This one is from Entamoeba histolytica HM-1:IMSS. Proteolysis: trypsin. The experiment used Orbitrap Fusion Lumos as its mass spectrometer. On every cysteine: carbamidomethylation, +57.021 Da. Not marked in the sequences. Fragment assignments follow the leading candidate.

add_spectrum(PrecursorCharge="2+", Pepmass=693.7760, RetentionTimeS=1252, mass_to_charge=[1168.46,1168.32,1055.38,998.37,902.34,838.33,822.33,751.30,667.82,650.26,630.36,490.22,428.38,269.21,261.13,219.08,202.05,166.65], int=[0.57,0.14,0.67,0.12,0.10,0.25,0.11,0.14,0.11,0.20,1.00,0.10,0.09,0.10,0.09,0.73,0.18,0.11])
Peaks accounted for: 490.22 (y4) | 650.26 (y5 +C) | 751.30 (y6 +T) | 838.33 (y7 +S) | 998.37 (y8 +C) | 1055.38 (y9 +G) | 1168.46 (y10 +I) | 219.08 (b2 +AM[Oxidation])
Candidate sequences:
#1 AM[Oxidation]IGCSTCNNDK, 99%
Modifications: oxidation on M2 | Formula: C51H87N17O22S3 | Theoretical neutral mass: 1385.5374 Da | Neutral mass: 1385.537 Da